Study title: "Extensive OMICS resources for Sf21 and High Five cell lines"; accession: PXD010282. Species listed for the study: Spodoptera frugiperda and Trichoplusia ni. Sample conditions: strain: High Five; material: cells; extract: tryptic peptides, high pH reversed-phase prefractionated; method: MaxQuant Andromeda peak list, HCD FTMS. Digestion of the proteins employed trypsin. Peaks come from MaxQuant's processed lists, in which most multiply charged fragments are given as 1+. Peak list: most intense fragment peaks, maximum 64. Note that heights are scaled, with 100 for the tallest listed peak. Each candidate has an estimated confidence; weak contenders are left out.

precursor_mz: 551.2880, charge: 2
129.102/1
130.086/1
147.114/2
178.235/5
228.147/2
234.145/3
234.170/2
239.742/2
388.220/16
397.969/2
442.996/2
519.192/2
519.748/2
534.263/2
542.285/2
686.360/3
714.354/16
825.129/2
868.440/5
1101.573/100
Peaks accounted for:
y(1) +K	147.114
y(2) +S	234.145
y(4) +PG	388.220
b(2) +RA	228.147
b(6)	714.354
b(8) +PG	868.440
y(1)-18	129.102
y(1)-17	130.086
b(5)-17	534.263
a(6)	686.360
precursor-18^2	542.285
precursor	1101.573
Best candidate: RAPPEYPGSK (90%)
PTMs: none
Elemental formula: C49H76N14O15
Monoisotopic mass: 1100.5615 Da
Error: -0.0 ppm
Explained intensity: 90%
Cleavages seen: 4 of 9
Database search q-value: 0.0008
Protein match: Uncharacterized protein LOC113502492 isoform X1 (LOC113502492, A0A7E5WGP8)
Organism: Trichoplusia ni
Residues whose order the peaks leave open: R1-A2, P3-Y6, P7-G8